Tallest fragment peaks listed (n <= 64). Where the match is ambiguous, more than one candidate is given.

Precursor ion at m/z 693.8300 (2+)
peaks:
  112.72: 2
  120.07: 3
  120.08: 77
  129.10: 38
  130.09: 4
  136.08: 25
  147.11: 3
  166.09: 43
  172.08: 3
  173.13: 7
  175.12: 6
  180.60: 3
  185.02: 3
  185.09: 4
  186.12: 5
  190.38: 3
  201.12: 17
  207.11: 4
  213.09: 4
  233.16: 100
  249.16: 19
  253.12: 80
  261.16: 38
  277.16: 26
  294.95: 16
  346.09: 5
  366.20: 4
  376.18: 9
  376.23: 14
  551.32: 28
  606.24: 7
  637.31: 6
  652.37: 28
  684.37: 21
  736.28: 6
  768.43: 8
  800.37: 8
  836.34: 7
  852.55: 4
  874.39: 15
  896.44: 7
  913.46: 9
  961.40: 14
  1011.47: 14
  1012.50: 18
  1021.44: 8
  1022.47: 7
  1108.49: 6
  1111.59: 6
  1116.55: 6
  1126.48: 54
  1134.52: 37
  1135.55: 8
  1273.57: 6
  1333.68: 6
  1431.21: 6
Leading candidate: LFDDDETGKISF
Confidence in the match: probable, 90%
Mods: none; Formula: C62H91N13O23; Mass error: +7.5 ppm; Intensity explained: 64%; Residues the ladder does not order: G8-K9
Labelled peaks: 120.08 immonium F; 166.09 y1; 173.13 int. IS-CO; 186.12 int. GK; 201.12 int. IS; 233.16 a2; 253.12 y2; 261.16 b2; 346.09 int. DDD; 366.20 y3; 376.18 b3; 551.32 y5; 606.24 b5; 652.37 y6; 836.34 b7; 896.44 y8; 1011.47 y9; 1021.44 b9; 1108.49 y10-H2O; 1126.48 y10; 1134.52 b10; 1273.57 y11

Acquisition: The sample under study is from Homo sapiens. The technique used to fragment the peptides was HCD.